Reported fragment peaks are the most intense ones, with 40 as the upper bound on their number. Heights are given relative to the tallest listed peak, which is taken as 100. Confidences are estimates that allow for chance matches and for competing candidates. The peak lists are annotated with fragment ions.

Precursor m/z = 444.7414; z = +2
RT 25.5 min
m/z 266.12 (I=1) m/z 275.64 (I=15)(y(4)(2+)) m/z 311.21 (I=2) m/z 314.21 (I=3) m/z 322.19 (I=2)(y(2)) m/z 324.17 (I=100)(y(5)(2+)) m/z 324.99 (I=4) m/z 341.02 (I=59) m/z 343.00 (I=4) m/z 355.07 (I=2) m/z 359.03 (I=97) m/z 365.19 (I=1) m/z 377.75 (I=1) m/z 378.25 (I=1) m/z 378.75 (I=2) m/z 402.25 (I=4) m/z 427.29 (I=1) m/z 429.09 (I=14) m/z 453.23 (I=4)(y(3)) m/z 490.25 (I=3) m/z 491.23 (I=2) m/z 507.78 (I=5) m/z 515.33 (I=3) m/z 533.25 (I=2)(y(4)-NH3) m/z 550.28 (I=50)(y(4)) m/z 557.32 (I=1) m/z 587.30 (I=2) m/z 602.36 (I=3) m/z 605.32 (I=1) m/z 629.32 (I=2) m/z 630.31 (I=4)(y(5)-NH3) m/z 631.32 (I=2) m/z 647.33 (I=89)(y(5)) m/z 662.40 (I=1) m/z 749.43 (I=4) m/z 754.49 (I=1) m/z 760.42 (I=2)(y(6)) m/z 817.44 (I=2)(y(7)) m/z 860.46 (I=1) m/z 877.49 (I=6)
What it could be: {"AGLPPMFR": "confident"}
Modifications: none | Calculated mass: 887.4687 Da | Share of listed intensity explained: 54% | Cleavages seen: 6 of 7 | Organism: Myxococcus xanthus
Probably mixed in: AFVHQFSLNLR/3 at m/z 444.58, with y(3) 402.25, y(4) 515.33, y(5) 602.36, y(6) 749.43, y(7) 877.49

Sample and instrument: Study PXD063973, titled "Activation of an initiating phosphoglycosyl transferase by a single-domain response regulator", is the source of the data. Derived from Myxococcus xanthus DK 1622. Experimental condition: strain: DK1622 background; material: cells. Enzyme used for proteolysis: trypsin. The measurements used Orbitrap Exploris 480 as the mass spectrometer and HCD for fragmentation.